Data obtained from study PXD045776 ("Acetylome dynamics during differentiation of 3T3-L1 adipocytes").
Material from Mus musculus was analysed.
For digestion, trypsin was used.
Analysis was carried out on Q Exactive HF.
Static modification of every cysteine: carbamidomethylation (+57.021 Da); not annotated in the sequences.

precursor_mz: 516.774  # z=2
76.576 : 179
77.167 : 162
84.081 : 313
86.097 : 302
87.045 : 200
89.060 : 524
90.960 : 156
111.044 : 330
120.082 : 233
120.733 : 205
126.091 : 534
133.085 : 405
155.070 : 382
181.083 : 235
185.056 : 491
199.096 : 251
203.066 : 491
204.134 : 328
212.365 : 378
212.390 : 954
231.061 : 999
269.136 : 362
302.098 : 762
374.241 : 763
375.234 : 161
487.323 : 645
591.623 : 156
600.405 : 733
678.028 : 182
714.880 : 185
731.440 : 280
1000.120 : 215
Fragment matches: y2 +GK 204.134, y3 +K(ac) 374.241, y4 +L 487.323, y5 +L 600.405, b2 +DD 231.061, b3 +A 302.098, a2 203.066, Imm-K-NH3 84.081, Imm-L/I 86.097, Imm-K(ac)-NH3 126.091
Interpretation: DDAMLLK(ac)GK
Certainty: good
Modifications: acetylation on K7 | Elemental formula: C44H77N11O15S | Calculated mass: 1031.5321 Da | Backbone bonds with an ion: 6 of 8 | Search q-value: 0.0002 | From protein: 60 kDa heat shock protein, mitochondrial (Hspd1, P63038) | Taxon: Mus musculus | Stretches of unproven order: G8-K9